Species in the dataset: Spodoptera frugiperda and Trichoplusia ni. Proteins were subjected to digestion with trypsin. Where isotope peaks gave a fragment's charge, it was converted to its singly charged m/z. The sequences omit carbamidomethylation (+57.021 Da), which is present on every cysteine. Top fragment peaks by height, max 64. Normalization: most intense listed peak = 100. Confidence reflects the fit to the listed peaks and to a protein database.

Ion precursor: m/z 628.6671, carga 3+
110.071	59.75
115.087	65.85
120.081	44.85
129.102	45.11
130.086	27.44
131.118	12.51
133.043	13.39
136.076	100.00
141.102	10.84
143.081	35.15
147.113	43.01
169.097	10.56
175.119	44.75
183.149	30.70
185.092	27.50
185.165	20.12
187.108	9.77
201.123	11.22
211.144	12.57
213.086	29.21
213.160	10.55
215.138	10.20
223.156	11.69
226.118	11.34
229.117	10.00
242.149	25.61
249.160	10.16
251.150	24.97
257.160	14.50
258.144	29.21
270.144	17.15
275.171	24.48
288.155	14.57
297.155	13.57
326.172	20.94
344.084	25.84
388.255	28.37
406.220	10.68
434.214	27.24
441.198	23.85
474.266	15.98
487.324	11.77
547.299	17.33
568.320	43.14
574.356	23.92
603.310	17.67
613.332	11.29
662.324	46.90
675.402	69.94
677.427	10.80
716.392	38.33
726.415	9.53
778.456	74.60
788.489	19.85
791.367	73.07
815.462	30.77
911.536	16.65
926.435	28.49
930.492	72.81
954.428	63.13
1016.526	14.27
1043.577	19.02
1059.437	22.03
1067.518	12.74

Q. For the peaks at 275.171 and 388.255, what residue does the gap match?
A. A gap of 113.084 fits leucine or isoleucine (L/I), residue mass 113.084.

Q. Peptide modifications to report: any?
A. Modifications to report: none.

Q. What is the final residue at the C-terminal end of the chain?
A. That is lysine (K).

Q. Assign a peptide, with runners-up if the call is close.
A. AAPAQHIDEYITSVLQK, 99%

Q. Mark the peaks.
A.
* 110.07 = immonium H
* 115.09 = a2
* 129.10 = y1-H2O
* 130.09 = y1-NH3
* 136.08 = immonium Y
* 143.08 = b2
* 147.11 = y1
* 257.16 = y2-H2O
* 258.14 = y2-NH3
* 270.14 = int(TSV-H2O)
* 275.17 = y2
* 288.16 = int(TSV)
* 297.16 = int(PAQ)
* 388.26 = y3
* 434.21 = int(PAQH)
* 487.32 = y4
* 547.30 = int(PAQHI)
* 574.36 = y5
* 662.32 = int(PAQHID)
* 675.40 = y6
* 788.49 = y7

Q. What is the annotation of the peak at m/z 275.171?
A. mz=275.171; ion=y2; description=the last 2 residues (QK), charge 1+

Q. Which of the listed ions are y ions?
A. y1, y2, y3, y4, y5, y6 and y7.